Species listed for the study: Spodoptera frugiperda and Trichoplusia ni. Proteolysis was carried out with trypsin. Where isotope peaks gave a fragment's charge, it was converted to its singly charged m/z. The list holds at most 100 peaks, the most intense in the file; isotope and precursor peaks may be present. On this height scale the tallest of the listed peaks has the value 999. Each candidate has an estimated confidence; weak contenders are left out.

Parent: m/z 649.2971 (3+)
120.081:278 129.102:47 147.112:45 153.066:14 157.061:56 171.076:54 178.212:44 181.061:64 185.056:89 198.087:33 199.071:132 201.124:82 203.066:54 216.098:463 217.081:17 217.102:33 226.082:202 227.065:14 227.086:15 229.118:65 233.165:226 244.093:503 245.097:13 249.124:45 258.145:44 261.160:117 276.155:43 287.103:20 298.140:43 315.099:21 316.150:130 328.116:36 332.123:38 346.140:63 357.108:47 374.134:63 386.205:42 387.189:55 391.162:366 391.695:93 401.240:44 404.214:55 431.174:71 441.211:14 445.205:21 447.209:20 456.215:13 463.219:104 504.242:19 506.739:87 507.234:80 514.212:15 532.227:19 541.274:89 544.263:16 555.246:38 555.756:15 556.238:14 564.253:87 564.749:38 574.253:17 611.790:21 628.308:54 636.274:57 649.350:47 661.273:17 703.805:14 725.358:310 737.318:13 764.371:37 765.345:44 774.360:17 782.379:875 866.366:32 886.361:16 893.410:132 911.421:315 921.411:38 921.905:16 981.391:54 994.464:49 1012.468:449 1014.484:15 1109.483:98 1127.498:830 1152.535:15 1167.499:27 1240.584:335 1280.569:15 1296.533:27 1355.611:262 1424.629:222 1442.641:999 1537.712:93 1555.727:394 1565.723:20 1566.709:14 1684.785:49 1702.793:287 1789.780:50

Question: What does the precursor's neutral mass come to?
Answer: 1944.869 Da; that is (m/z − 1.00728) times 3.

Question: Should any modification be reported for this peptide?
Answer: Modifications to report: none.

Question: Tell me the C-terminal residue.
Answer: It is lysine (K).

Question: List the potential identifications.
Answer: NEFLSDIDTEGPSHQEK
ID confidence: almost certain, 99%

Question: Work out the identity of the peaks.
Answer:
y1: 147.11
y2: 276.16
y3: 404.21
y4: 541.27
y5: 628.31
y6: 725.36
y7: 782.38
y7²⁺: 391.70
y8: 911.42
y8²⁺: 456.22
y9: 1012.47
y9²⁺: 506.74
y10: 1127.50
y10²⁺: 564.25
y11: 1240.58
y12: 1355.61
y13: 1442.64
y14: 1555.73
y15: 1702.79
b2: 244.09
b3: 391.16
b4: 504.24
y1-H2O: 129.10
y2-H2O: 258.15
y3-H2O: 386.21
y3-NH3: 387.19
y7-H2O: 764.37
y8-H2O: 893.41
y8-H2O²⁺: 447.21
y9-H2O: 994.46
y10-H2O: 1109.48
y10-H2O²⁺: 555.25
y11-H2O²⁺: 611.79
y13-H2O: 1424.63
y14-H2O: 1537.71
y15-H2O: 1684.79
b2-H2O: 226.08
b2-NH3: 227.07
b3-NH3: 374.13
b5-NH3: 574.25
a2: 216.10
internal SD-H2O: 185.06
internal DT-H2O: 199.07
internal LS: 201.12
internal SD: 203.07
internal DT: 217.08
internal DI: 229.12
internal FL-CO: 233.17
internal FL: 261.16
internal LSD-H2O: 298.14
internal LSD: 316.15
internal SDID: 431.17
internal FLSD: 463.22
immonium F: 120.08
a2 isotope: 217.10
b2-H2O isotope: 227.09
b2 isotope: 245.10

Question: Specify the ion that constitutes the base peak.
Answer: m/z 1442.641, ion y13, the last 13 residues (SDIDTEGPSHQEK), charge 1+.

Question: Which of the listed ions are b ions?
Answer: b2, b3 and b4.

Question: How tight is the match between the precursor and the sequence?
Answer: The calculated m/z equals 649.2973; accordingly, the error equals -0.3 ppm.